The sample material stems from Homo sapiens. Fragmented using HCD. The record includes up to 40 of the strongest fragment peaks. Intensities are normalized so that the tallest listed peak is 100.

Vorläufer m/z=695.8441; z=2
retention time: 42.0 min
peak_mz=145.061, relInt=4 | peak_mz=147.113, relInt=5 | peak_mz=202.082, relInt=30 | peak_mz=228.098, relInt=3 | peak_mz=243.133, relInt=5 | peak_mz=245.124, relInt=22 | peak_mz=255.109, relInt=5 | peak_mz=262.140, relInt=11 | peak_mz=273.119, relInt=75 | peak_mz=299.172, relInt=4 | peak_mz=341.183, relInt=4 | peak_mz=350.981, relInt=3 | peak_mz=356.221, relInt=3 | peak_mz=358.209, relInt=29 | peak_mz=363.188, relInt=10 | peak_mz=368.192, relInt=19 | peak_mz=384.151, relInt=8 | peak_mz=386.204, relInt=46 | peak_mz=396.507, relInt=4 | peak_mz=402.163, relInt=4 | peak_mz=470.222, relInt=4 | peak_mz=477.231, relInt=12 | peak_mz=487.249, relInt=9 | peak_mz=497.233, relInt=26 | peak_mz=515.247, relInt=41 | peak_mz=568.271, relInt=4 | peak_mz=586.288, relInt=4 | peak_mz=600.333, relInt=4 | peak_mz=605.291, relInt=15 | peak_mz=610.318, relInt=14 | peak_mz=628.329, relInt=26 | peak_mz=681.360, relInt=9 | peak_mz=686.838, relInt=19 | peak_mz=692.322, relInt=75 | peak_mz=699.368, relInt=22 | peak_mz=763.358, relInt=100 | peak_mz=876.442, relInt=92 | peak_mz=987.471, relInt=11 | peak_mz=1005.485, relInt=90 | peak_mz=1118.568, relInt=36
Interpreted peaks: 147.113: y1 +K, 262.140: y2 +D, 363.188: y3 +T, 477.231: y4 +N, 605.291: y5 +Q, 692.322: y6 +S, 763.358: y7 +A, 876.442: y8 +L, 1005.485: y9 +E, 1118.568: y10 +L, 145.061: b2 +SG, 202.082: b3 +G, 273.119: b4 +A, 386.204: b5 +L, 515.247: b6 +E, 628.329: b7 +L, 699.368: b8 +A, 987.471: y9-H2O, 255.109: b4-H2O, 368.192: b5-H2O, 497.233: b6-H2O, 610.318: b7-H2O, 681.360: b8-H2O, 245.124: a4, 358.209: a5, 487.249: a6, 600.333: a7, 686.838: p-H2O++, 243.133: int. LE, 299.172: int. GGAL
Sequence: SGGALELASQNTDK
Confidence: 0.99
PTMs: none
Explained intensity: 95%
Cleavages seen: 12 of 13
Protein: Uncharacterized protein C19orf44 (C19orf44, Q9H6X5)
Location: 136-149